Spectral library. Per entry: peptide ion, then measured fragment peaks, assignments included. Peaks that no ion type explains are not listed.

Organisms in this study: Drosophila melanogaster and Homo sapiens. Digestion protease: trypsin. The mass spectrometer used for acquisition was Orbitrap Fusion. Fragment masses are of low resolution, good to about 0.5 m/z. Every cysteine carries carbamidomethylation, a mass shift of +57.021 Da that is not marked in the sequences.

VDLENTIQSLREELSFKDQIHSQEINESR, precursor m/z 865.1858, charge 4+
moz 1044.39 ab 100.0 ann y26 3+
moz 1082.31 ab 98.3 ann y27 3+ or y9-NH3
moz 1120.41 ab 57.3 ann y28 3+
moz 892.02 ab 54.7 ann y22 3+
moz 929.66 ab 53.5 ann y23 3+
moz 963.22 ab 50.9 ann y24 3+
moz 811.99 ab 38.7 ann b14-H2O 2+
moz 215.12 ab 37.0 ann b2
moz 860.97 ab 34.7 ann prec-H2O 4+
moz 849.19 ab 22.8 ann y21 3+
moz 1114.99 ab 18.0 ann b19-NH3 2+ or b19-H2O 2+
moz 262.15 ab 17.8 ann y2
moz 1099.37 ab 16.7 ann y9
moz 962.36 ab 16.6 ann y8
moz 328.12 ab 15.6 ann b3
moz 187.12 ab 14.4 ann a2
moz 909.51 ab 13.0 ann y15 2+
moz 728.36 ab 11.5 ann y12 2+
moz 1100.39 ab 10.1 ann y9 isotope
moz 792.49 ab 9.8 ann y13 2+
moz 457.19 ab 8.1 ann b4
moz 747.25 ab 7.8 ann y6
moz 875.37 ab 7.4 ann y7
moz 618.29 ab 6.8 ann y5
Estimated probability: 99%

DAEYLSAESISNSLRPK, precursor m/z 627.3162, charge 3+
moz 187.15 ab 100.0 ann b2
moz 159.10 ab 77.1 ann a2
moz 129.06 ab 65.1 ann y1-H2O
moz 644.90 ab 56.1 ann y12 2+
moz 136.10 ab 50.5 ann imm(Y)
moz 701.43 ab 43.8 ann y13 2+
moz 801.35 ab 41.2 ann y7
moz 601.27 ab 37.4 ann y11 2+
moz 316.07 ab 28.6 ann b3
moz 244.11 ab 26.4 ann y2
moz 147.14 ab 21.5 ann y1
moz 1001.54 ab 20.2 ann y9
moz 679.46 ab 18.6 ann b6
moz 847.61 ab 18.3 ann y15 2+
moz 401.25 ab 18.3 ann y7 2+ or y11 3+
Estimated probability: 99%

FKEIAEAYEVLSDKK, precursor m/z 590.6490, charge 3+
moz 129.13 ab 100.0 ann y1-H2O
moz 136.11 ab 95.9 ann imm(Y)
moz 689.35 ab 48.0 ann y6
moz 275.25 ab 43.3 ann y2
moz 477.26 ab 40.6 ann y4
moz 818.38 ab 37.5 ann y7
moz 789.33 ab 33.3 ann b7
moz 738.95 ab 20.4 ann y13-H2O 2+
moz 747.75 ab 19.4 ann y13 2+
moz 1081.42 ab 18.6 ann b9
moz 981.39 ab 17.9 ann y8
moz 147.17 ab 17.6 ann y1
moz 690.39 ab 16.1 ann y6 isotope
moz 952.35 ab 14.6 ann b8
moz 800.33 ab 14.3 ann y7-H2O
moz 1052.45 ab 14.1 ann y9
moz 400.84 ab 13.2 ann y7-H2O 2+
moz 718.25 ab 13.2 ann b6
moz 819.35 ab 12.8 ann y7 isotope
moz 790.28 ab 12.4 ann b7 isotope
moz 626.67 ab 12.4 ann y11 2+
moz 683.38 ab 12.1 ann y12 2+
moz 491.34 ab 11.8 ann y8 2+
moz 405.21 ab 11.3 ann b3
moz 811.94 ab 11.0 ann y14 2+
moz 518.31 ab 8.8 ann b4
moz 541.37 ab 8.8 ann b9 2+
moz 982.38 ab 8.6 ann y8 isotope
moz 1082.43 ab 8.3 ann b9 isotope
moz 390.21 ab 8.0 ann y3
moz 478.22 ab 7.9 ann y4 isotope
moz 771.39 ab 7.5 ann b7-H2O
moz 953.32 ab 7.3 ann b8 isotope
moz 1181.49 ab 6.9 ann y10
Estimated probability: 99%